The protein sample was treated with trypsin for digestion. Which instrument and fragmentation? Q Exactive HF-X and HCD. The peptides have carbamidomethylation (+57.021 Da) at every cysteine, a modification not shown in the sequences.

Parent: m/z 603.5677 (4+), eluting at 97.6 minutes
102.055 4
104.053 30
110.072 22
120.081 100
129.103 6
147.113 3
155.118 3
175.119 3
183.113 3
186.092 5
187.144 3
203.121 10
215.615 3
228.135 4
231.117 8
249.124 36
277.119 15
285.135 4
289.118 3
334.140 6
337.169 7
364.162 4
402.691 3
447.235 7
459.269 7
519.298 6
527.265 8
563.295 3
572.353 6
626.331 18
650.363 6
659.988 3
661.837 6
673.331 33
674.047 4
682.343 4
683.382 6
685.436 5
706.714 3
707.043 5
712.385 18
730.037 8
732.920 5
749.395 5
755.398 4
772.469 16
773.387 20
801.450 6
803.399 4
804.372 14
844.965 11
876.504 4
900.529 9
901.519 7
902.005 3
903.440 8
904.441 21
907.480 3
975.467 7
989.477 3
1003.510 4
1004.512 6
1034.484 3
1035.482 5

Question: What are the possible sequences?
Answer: FEN(deam)AFLSHVISQHQSLLGNIR - 0.85 or FENAFLSHVISQHQSLLGNIR picked at isotope +1 - 0.05
Either deamidation, or the instrument picked a heavier isotope.

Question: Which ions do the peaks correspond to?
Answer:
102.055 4 immonium E
104.053 30 none
110.072 22 immonium H
120.081 100 immonium F
129.103 6 none
147.113 3 none
155.118 3 none
175.119 3 y1
183.113 3 none
186.092 5 none
187.144 3 none
203.121 10 none
215.615 3 none
228.135 4 NI internal
231.117 8 none
249.124 36 a2
277.119 15 b2
285.135 4 none
289.118 3 none
334.140 6 N(deam)AF internal
337.169 7 none
364.162 4 none
402.691 3 none
447.235 7 none
459.269 7 y4
519.298 6 y9++
527.265 8 none
563.295 3 none
572.353 6 y5
626.331 18 none
650.363 6 y17+++
659.988 3 none
661.837 6 none
673.331 33 none
674.047 4 y18+++
682.343 4 none
683.382 6 y12++
685.436 5 y6
706.714 3 none
707.043 5 none
712.385 18 y19+++
730.037 8 none
732.920 5 y13++
749.395 5 none
755.398 4 y20+++
772.469 16 y7
773.387 20 none
801.450 6 y14++
803.399 4 none
804.372 14 none
844.965 11 y15++
876.504 4 none
900.529 9 y8
901.519 7 none
902.005 3 none
903.440 8 none
904.441 21 none
907.480 3 none
975.467 7 none
989.477 3 none
1003.510 4 none
1004.512 6 none
1034.484 3 none
1035.482 5 none

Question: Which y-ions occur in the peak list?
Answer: y1, y4, y5, y6, y7, y8, y9, y12, y13, y14, y15, y17, y18, y19 and y20.

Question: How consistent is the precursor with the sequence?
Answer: Calculated m/z 603.5671 implies an error of +1.0 ppm.

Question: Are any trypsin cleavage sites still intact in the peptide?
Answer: Zero missed sites.

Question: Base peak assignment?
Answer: At m/z 120.081 the ion is immonium F, which denotes the immonium ion of phenylalanine.